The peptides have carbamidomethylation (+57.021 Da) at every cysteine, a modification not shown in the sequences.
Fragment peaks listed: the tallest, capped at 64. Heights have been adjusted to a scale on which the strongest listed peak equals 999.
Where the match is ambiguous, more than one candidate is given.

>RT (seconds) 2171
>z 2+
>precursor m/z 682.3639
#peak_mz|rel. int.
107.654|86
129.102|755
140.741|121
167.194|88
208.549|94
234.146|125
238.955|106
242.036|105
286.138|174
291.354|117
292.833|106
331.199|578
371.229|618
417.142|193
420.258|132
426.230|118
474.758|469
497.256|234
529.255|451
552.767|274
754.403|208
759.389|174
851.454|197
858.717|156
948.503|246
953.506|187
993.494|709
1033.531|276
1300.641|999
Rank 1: LKEPHGEELPSK (confidence 0.90)
Modified residues: none; Calculated mass: 1362.7143 Da; Error: -0.8 ppm; Explained intensity: 46%; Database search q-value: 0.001; Protein's organism: Drosophila melanogaster; Neutral mass: 1362.713 Da; Order not shown by the fragments: L1-E3, P4-H5, G6-L9, S11-K12
Assigned peaks: y1-H2O (129.102); y2 (234.146); y3 (331.199); b3 (371.229); y9++ (497.256); y10-H2O++ (552.767); y7 (759.389); y9 (993.494); b9 (1033.531)

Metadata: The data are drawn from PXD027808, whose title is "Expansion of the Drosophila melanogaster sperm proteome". Species of origin: Drosophila melanogaster. Proteins were digested with trypsin. Recorded on Q Exactive.